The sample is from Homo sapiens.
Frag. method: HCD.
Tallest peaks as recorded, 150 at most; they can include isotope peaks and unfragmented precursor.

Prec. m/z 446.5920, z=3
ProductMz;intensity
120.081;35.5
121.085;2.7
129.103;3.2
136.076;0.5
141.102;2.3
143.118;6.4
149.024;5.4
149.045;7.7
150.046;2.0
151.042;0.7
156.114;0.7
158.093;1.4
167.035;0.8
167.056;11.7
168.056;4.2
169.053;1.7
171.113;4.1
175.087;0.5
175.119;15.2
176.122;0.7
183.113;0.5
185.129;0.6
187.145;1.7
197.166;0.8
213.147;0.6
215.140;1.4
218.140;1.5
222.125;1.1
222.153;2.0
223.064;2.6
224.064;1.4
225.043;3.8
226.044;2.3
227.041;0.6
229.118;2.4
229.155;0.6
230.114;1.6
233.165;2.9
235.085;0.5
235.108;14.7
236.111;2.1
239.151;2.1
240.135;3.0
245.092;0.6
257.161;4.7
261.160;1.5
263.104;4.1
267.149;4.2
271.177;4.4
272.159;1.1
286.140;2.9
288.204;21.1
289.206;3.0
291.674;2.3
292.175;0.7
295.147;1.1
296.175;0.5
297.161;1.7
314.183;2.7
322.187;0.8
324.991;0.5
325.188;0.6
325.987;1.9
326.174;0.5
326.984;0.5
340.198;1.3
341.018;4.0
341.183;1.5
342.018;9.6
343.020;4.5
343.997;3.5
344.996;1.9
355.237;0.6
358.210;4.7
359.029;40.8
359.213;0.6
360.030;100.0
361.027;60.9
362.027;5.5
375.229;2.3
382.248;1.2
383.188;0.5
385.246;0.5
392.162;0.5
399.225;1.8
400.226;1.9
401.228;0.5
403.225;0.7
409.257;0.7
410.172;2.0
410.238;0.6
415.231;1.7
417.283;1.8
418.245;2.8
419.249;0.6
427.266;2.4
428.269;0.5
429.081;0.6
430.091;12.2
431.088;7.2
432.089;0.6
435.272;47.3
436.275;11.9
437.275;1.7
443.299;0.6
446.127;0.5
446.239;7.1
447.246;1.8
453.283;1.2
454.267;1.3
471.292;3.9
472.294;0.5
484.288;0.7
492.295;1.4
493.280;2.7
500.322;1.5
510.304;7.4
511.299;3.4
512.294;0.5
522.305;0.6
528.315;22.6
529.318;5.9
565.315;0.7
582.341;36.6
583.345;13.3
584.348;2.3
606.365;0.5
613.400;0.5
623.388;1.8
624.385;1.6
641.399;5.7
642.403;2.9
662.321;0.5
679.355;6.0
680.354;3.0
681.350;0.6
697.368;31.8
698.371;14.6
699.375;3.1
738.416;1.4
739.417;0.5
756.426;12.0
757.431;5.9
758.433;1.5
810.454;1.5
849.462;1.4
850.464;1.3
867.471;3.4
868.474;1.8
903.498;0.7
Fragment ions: 175.119 y(1), 288.204 y(2), 435.272 y(3), 218.140 y(3)++, 582.341 y(4), 291.674 y(4)++, 697.368 y(5), 810.454 y(6), 867.471 y(7), 257.161 b(2), 358.210 b(3), 471.292 b(4), 528.315 b(5), 641.399 b(6), 756.426 b(7), 903.498 b(8), 158.093 y(1)-NH3, 271.177 y(2)-NH3, 418.245 y(3)-NH3, 565.315 y(4)-NH3, 679.355 y(5)-H2O, 849.462 y(7)-H2O, 239.151 b(2)-H2O, 240.135 b(2)-NH3, 340.198 b(3)-H2O, 341.183 b(3)-NH3, 453.283 b(4)-H2O, 454.267 b(4)-NH3, 510.304 b(5)-H2O, 623.388 b(6)-H2O, 738.416 b(7)-H2O, 443.299 a(4), 500.322 a(5), 613.400 a(6), 143.118 int(IG-CO), 171.113 int(IG), 187.145 int(TI-CO), 215.140 int(TI), 229.118 int(LD), 230.114 int(QT), 233.165 int(FL-CO), 235.108 int(DF-CO), 261.160 int(FL), 263.104 int(DF), 267.149 int(FF-CO), 272.159 int(TIG), 286.140 int(GLD), 295.147 int(FF), 385.246 int(TIGL), 399.225 int(IGLD), 410.172 int(DFF), 120.081 imm F, 121.085 imm F 13C, 176.122 y(1) 13C, 236.111 int(DF-CO) 13C, 289.206 y(2) 13C, 292.175 y(4)++ 13C, 359.213 b(3) 13C, 419.249 y(3)-NH3 13C, 436.275 y(3) 13C, 437.275 y(3) 13C2, 472.294 b(4) 13C, 529.318 b(5) 13C, 583.345 y(4) 13C, 584.348 y(4) 13C2, 642.403 b(6) 13C, 680.354 y(5)-H2O 13C, 698.371 y(5) 13C, 699.375 y(5) 13C2, 739.417 b(7)-H2O 13C, 757.431 b(7) 13C, 758.433 b(7) 13C2, 850.464 y(7)-H2O 13C, 868.474 y(7) 13C
ID: KQTIGLDFFLR
Confidence in the match: secure
PTMs: none | Molecular formula: C63H100N16O16 | Share of listed intensity explained: 54% | Cleavages seen: 9 of 10 | Protein's organism: Homo sapiens